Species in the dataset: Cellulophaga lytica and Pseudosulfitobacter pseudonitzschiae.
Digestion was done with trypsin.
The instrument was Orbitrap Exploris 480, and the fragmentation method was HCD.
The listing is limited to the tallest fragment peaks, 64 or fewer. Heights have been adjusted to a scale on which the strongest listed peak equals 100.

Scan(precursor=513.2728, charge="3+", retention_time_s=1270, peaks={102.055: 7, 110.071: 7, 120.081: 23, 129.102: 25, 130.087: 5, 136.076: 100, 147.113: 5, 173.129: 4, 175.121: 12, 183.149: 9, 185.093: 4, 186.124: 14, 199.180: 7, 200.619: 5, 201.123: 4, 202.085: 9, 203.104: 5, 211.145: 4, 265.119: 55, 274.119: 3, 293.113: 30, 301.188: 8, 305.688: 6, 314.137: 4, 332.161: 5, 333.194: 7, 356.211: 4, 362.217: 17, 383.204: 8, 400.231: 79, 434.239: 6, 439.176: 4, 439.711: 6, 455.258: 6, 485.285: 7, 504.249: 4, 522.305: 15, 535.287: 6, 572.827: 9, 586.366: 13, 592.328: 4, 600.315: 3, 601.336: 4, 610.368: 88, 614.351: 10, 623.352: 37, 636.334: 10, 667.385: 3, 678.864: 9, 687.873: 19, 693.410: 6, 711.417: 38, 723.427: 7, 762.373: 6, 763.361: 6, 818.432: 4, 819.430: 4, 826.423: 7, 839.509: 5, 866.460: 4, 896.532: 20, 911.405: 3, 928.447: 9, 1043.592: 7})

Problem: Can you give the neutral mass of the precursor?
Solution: It is 1536.797 Da, since (m/z − 1.00728) × 3 gives that value.

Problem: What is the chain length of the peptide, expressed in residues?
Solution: Residues: 13.

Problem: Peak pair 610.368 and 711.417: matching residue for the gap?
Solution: They sit 101.049 apart, and that matches threonine (T) (residue mass 101.048).

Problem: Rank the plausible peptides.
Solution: YETTFGKTPIPQR, probability 99%

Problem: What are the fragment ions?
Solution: 136.076: imm Y, 610.368: y5, 400.231: y3, 265.119: a2, 711.417: y6, 623.352: y11++, 293.113: b2, 120.081: imm F, 896.532: y8, 687.873: y12++, 522.305: y9++, 186.124: internal GK, 175.121: y1, 614.351: y11-H2O++, 572.827: y10++, 183.149: internal PI-CO, 678.864: y12-H2O++, 928.447: b8, 383.204: y3-NH3, 1043.592: y9, 102.055: imm E, 333.194: internal FGK, 305.688: y5++, 434.239: internal TFGK, 693.410: y6-H2O, 203.104: internal TT, 839.509: y7, 200.619: y3++, 185.093: internal TT-H2O, 211.145: internal PI, 504.249: b9-H2O++, 356.211: y6++

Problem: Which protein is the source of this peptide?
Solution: Beta-Ala-His dipeptidase (Celly_1612, F0RA92, Cellulophaga lytica), residues 388 to 400.

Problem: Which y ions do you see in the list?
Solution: y1, y3, y5, y6, y7, y8, y9, y10, y11 and y12.

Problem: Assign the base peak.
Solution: It is imm Y at m/z 136.076: the immonium ion of tyrosine.

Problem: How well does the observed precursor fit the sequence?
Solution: Calc. m/z 513.2718, error +1.9 ppm.